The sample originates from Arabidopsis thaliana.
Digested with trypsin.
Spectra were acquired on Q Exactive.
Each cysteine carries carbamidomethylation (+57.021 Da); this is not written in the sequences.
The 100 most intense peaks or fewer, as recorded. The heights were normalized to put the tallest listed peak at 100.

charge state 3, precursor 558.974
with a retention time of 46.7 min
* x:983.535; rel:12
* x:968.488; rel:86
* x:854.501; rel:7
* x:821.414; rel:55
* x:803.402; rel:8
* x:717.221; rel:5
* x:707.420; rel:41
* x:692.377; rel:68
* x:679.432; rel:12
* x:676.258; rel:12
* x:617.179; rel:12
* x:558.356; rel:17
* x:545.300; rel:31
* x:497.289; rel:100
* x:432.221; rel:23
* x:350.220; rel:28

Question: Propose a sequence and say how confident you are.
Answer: HLVFPIFEFLQER (99%)

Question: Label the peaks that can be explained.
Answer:
432.221 y3
545.300 y4
692.377 y5
821.414 y6
968.488 y7
350.220 b3
497.289 b4
707.420 b6
854.501 b7
983.535 b8
803.402 y6-H2O
679.432 a6

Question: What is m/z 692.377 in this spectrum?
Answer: The ion y5 gives the peak at m/z 692.377; it corresponds to the last 5 residues (FLQER), charge 1+.

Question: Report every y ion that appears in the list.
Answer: y3, y4, y5, y6 and y7.

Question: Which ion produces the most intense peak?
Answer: What appears at m/z 497.289 is b4, namely the first 4 residues (HLVF), charge 1+.